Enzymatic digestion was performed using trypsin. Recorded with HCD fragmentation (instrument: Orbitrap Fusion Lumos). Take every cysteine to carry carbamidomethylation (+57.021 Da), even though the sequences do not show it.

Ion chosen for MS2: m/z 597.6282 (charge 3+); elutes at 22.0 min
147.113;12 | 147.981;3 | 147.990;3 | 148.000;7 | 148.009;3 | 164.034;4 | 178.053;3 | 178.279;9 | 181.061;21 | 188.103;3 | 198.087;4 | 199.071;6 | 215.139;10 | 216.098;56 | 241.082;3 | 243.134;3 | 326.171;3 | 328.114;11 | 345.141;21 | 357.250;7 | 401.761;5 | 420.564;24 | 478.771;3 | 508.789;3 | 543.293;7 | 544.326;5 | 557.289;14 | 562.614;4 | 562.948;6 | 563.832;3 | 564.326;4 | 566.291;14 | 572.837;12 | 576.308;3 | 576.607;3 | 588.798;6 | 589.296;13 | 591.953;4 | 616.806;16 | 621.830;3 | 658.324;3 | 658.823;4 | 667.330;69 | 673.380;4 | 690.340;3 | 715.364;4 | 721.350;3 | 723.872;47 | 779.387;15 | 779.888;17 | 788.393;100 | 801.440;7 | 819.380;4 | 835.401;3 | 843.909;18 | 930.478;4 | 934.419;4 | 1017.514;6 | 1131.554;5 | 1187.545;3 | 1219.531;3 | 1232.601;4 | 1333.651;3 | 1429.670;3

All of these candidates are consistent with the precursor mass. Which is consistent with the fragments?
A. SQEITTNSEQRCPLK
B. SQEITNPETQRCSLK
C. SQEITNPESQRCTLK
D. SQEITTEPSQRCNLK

The answer is A, SQEITTNSEQRCPLK.

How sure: very strong, 99%
Identified fragments: 147.113 (y1), 188.103 (a2), 198.087 (b2-H2O), 199.071 (b2-NH3), 215.139 (internal-IT), 216.098 (b2), 243.134 (internal-EI), 328.114 (b3-NH3), 345.141 (b3), 357.250 (y3), 591.953 (prec-NH3(3+)), 616.806 (y10(2+)), 658.324 (y11-H2O(2+)), 658.823 (y11-NH3(2+)), 667.330 (y11(2+)), 673.380 (y5), 715.364 (y12-NH3(2+)), 723.872 (y12(2+)), 779.387 (y13-H2O(2+)), 779.888 (y13-H2O(2+) isotope), 788.393 (y13(2+)), 801.440 (y6), 843.909 (y14-NH3(2+)), 930.478 (y7), 1017.514 (y8), 1131.554 (y9), 1232.601 (y10), 1333.651 (y11)